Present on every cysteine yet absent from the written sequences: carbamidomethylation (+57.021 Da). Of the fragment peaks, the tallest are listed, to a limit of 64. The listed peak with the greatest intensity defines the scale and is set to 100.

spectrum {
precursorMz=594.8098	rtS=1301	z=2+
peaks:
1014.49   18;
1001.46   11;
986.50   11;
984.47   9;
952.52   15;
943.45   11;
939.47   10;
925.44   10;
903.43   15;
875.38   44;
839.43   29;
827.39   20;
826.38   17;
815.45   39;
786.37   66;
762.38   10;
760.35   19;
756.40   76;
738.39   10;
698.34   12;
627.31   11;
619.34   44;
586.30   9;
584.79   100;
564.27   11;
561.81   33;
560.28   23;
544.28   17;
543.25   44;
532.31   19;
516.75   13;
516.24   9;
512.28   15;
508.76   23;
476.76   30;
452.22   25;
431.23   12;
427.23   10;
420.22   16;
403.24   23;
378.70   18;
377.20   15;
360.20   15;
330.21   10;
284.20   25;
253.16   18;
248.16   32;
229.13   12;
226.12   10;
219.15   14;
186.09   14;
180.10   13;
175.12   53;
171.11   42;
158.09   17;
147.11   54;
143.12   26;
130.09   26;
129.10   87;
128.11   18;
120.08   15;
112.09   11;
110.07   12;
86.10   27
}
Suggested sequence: VFRPEENAAR
How sure: 99%
Mods: none; Explained intensity: 22%; Cleavages seen: 5 of 9; Neutral mass: 1187.605 Da; Residues the ladder does not order: V1-R3, P4-E5, N7-A8
Annotated peaks: 112.09: imm. R-NH3 | 120.08: imm. F | 158.09: y1-NH3 | 175.12: y1 | 219.15: a2 | 229.13: y2-NH3 | 403.24: b3 | 431.23: y4 | 543.25: y5-NH3 | 560.28: y5 | 786.37: y7 | 925.44: b8-H2O | 943.45: b8 | 986.50: a9 | 1014.49: b9
Likely co-fragmented peptide: VALM[Oxidation]HSGNLTK, charge 2, m/z 593.82; its peaks: 147.11: y1 | 171.11: b2 | 248.16: y2 | 284.20: b3 | 532.31: y5 | 619.34: y6 | 756.40: y7 | 826.38: b8 | 903.43: y8 | 939.47: b9

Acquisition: The sample was taken from Prevotella intermedia ATCC 25611 = DSM 20706. The sample: strain: ATCC 25611; medium: brain-heart infusion and tryptic soy broth with hemin, vitamin K and cysteine; time: 24 h growth. Digest: trypsin. Instrument = Orbitrap Fusion Lumos.